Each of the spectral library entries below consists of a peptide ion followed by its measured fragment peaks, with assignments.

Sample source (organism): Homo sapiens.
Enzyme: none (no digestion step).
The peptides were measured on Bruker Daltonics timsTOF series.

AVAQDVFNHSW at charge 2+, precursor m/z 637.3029
244.091 (4%) internal QD / 315.124 (4%) internal AQD /
324.137 (4%) / 353.205 (4%) /
386.182 (4%) y6-H2O^2 / 399.189 (6%) /
411.183 (6%) / 414.196 (4%) internal VAQD /
429.188 (9%) y3 / 430.202 (5%) /
442.633 (3%) / 458.244 (3%) /
468.173 (7%) / 485.223 (5%) b5 /
504.231 (4%) / 507.230 (3%) /
507.715 (5%) y8-H2O^2 / 508.215 (9%) y8-NH3^2 /
513.991 (3%) / 522.745 (7%) /
543.226 (17%) y4 / 554.258 (7%) /
558.297 (6%) / 561.254 (5%) /
563.355 (3%) / 568.215 (5%) /
585.277 (6%) / 607.799 (6%) /
627.891 (6%) / 633.122 (5%) /
634.714 (4%) / 635.422 (8%) /
642.309 (6%) / 655.259 (6%) /
663.274 (6%) / 672.272 (12%) y5-H2O /
690.295 (40%) y5 / 693.318 (4%) /
699.051 (4%) / 700.289 (8%) /
708.366 (4%) / 712.749 (6%) /
714.350 (6%) b7-NH3 / 731.356 (6%) b7 /
735.357 (6%) / 761.316 (4%) /
768.412 (3%) / 771.364 (7%) y6-H2O /
778.283 (4%) / 783.310 (5%) /
784.361 (7%) / 787.789 (6%) /
789.359 (32%) y6 / 793.789 (7%) /
797.365 (4%) / 811.325 (6%) /
812.362 (16%) / 831.431 (11%) /
832.429 (23%) / 847.436 (4%) /
855.408 (4%) / 869.339 (5%) /
876.469 (4%) / 886.371 (7%) y7-H2O /
899.392 (6%) / 904.389 (100%) y7 /
910.416 (8%) / 910.502 (6%) /
914.446 (4%) / 925.414 (5%) /
929.406 (4%) / 932.481 (13%) /
957.437 (6%) / 963.436 (4%) /
976.413 (4%) / 997.384 (5%) /
1010.501 (4%) / 1014.439 (5%) y8-H2O /
1015.427 (20%) y8-NH3 / 1032.441 (41%) y8 /
1035.453 (7%) / 1044.476 (5%) /
1050.470 (4%) / 1051.408 (10%) /
1052.480 (4%) b10-NH3 / 1057.457 (3%) /
1058.461 (15%) / 1068.479 (4%) /
1069.449 (21%) / 1085.474 (4%) y9-H2O /
1086.477 (10%) / 1095.584 (4%) /
1103.486 (61%) y9 / 1105.425 (6%) /
1171.579 (15%) / 1185.655 (4%) /
1237.547 (13%) / 1255.595 (15%) /
1272.696 (36%) / 1274.594 (34%)
Assignment confidence: near certain

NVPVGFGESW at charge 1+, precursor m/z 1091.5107
292.125 (1%) y2 / 373.215 (3%) /
391.155 (1%) internal GFGE / 401.213 (2%) internal PVGF /
421.166 (2%) y3 / 458.232 (2%) internal PVGFG /
460.177 (2%) y4-H2O / 467.252 (2%) b5 /
478.188 (2%) y4 / 488.247 (1%) /
498.221 (1%) / 559.281 (3%) /
586.326 (2%) a6 / 587.273 (12%) internal PVGFGE /
589.250 (2%) / 597.300 (1%) b6-NH3 /
604.280 (1%) / 614.321 (5%) b6 /
625.257 (8%) y5 / 643.355 (1%) a7 /
646.304 (3%) / 656.291 (4%) /
664.273 (2%) y6-H2O / 671.344 (3%) b7 /
674.310 (10%) / 682.277 (16%) y6 /
692.316 (2%) / 755.362 (1%) /
765.338 (1%) / 772.395 (2%) a8 /
781.336 (2%) y7 / 782.350 (3%) /
800.386 (7%) b8 / 833.395 (1%) /
842.388 (2%) / 859.433 (1%) a9 /
860.390 (9%) y8-H2O / 878.397 (100%) y8 /
887.411 (4%) b9 / 977.466 (3%) y9 /
1074.496 (3%) precursor-NH3
Assignment confidence: near certain